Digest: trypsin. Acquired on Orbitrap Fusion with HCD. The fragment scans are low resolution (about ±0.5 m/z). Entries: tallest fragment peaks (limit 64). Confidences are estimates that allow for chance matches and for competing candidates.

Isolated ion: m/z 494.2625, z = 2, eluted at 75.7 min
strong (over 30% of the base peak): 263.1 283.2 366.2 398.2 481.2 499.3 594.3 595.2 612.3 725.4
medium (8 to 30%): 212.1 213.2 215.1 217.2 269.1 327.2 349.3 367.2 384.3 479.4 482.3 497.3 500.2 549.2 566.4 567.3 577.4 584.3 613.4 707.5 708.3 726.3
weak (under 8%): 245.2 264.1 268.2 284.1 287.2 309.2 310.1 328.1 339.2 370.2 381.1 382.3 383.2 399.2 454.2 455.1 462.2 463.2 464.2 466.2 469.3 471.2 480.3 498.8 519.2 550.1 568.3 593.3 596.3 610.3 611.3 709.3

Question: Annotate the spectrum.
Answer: 245.2 [y(2)-H2O], 263.1 [y(2)], 309.2 [b(3)-H2O], 327.2 [b(3)], 370.2 [a(4)], 381.1 [b(4)-NH3], 398.2 [b(4)], 399.2 [b(4) 13C], 481.2 [b(5)-H2O], 482.3 [b(5)-H2O 13C], 499.3 [b(5)], 500.2 [b(5) 13C], 584.3 [a(6)], 594.3 [b(6)-H2O], 595.2 [b(6)-H2O 13C], 612.3 [b(6)], 613.4 [b(6) 13C], 707.5 [b(7)-H2O], 725.4 [b(7)], 726.3 [b(7) 13C]

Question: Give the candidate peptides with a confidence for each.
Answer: DPNATIIML
Est. probability: 0.99

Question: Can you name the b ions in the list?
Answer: b3, b4, b5, b6 and b7.